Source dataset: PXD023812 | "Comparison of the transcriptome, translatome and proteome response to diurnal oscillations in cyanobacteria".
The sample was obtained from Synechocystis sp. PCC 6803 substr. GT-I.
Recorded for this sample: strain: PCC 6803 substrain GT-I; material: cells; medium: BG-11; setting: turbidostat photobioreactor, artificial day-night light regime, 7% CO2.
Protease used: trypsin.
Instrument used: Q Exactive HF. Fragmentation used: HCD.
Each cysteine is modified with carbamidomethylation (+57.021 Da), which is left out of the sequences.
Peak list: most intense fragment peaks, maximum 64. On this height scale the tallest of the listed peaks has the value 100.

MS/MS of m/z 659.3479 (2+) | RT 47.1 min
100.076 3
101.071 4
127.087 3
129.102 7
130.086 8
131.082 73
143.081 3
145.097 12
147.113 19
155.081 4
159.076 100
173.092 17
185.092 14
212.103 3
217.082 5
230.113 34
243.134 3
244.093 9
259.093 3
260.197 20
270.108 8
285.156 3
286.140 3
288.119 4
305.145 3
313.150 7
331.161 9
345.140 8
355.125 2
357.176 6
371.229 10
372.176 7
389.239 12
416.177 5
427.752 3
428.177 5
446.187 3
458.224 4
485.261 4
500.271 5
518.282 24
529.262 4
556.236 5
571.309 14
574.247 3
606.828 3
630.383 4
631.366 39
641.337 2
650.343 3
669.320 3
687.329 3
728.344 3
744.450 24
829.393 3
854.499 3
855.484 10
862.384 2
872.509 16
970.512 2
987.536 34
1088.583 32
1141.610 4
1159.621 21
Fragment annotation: 147.113 [y1 +K] | 260.197 [y2 +L] | 389.239 [y3 +Q(deam)] | 518.282 [y4 +E] | 631.366 [y5 +L] | 744.450 [y6 +I] | 872.509 [y7 +Q] | 987.536 [y8 +D] | 1088.583 [y9 +T] | 1159.621 [y10 +A] | 159.076 [b2 +SA] | 230.113 [b3 +A] | 331.161 [b4 +T] | 446.187 [b5 +D] | 574.247 [b6 +Q] | 687.329 [b7 +I] | 129.102 [y1-H2O] | 130.086 [y1-NH3] | 371.229 [y3-H2O] | 500.271 [y4-H2O] | 854.499 [y7-H2O] | 855.484 [y7-NH3] | 427.752 [y7-H2O 2+] | 970.512 [y8-NH3] | 1141.610 [y10-H2O] | 571.309 [y10-H2O 2+] | 606.828 [y11-H2O 2+] | 212.103 [b3-H2O] | 313.150 [b4-H2O] | 428.177 [b5-H2O] | 556.236 [b6-H2O] | 669.320 [b7-H2O] | 131.082 [a2] | 650.343 [prec-H2O 2+] | 143.081 [internal AA] | 145.097 [internal AT-CO] | 155.081 [internal AT-H2O] | 173.092 [internal AT] | 217.082 [internal TD] | 243.134 [internal LE] | 244.093 [internal DQ] | 259.093 [internal EQ(deam)] | 270.108 [internal ATD-H2O] | 288.119 [internal ATD] | 345.140 [internal TDQ] | 357.176 [internal DQI] | 372.176 [internal LEQ(deam)] | 416.177 [internal ATDQ] | 458.224 [internal TDQI] | 485.261 [internal ILEQ(deam)] | 101.071 [immonium Q]
Candidate sequences:
1. SAATDQILEQ(deam)LK	0.99
Elemental formula: C56H96N14O22
Error: -0.8 ppm
Matched intensity: 93%
Cleavages seen: 10 of 11
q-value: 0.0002
Protein's organism: Synechocystis sp.
Observed mass: 1316.681 Da
Order not shown by the fragments: S1-A2